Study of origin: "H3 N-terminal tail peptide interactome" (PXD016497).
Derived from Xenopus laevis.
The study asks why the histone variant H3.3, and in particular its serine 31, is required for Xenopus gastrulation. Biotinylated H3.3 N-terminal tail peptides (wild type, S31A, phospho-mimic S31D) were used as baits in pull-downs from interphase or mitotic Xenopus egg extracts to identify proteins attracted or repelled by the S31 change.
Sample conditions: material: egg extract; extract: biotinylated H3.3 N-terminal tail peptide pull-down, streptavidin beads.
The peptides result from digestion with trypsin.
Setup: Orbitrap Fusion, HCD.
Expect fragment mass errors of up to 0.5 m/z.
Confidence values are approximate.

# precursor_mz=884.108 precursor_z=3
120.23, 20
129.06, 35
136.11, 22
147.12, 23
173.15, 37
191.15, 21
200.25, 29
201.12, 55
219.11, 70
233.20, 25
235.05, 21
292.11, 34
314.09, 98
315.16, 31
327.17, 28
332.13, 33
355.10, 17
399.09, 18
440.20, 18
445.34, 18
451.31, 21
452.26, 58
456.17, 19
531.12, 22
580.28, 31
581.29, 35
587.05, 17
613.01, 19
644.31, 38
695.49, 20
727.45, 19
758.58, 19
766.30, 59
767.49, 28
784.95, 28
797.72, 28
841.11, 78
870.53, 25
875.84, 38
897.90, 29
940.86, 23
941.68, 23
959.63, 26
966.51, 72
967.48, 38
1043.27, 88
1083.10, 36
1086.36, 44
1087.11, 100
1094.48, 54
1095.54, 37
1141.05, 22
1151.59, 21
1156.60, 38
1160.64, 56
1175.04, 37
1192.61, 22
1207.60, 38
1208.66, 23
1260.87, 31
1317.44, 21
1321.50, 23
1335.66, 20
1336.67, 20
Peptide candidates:
- MSLFSGFSLSEEQIQSIADKGTFK (0.99)
Modified residues: none; Formula: C118H184N28O39S; Explained intensity: 49%; Bond coverage: 17 of 23; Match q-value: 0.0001; Stretches of unproven order: M1-S2, G6-F7, S16-I17, G21-F23
Fragment ions:
129.06	y1-H2O
147.12	y1
191.15	a2
219.11	b2
314.09	b3-H2O
332.13	b3
440.20	y8++ or y12-H2O+++
452.26	y4
580.28	y5
695.49	y6
766.30	y7
767.49	y7 M+1
797.72	y14++
841.11	y15++
897.90	y16++
940.86	y17++
966.51	y9
967.48	y9 M+1
1043.27	y19++
1086.36	y20++
1094.48	y10
1095.54	y10 M+1
1207.60	y11
1208.66	y11 M+1
1335.66	y12
1336.67	y12 M+1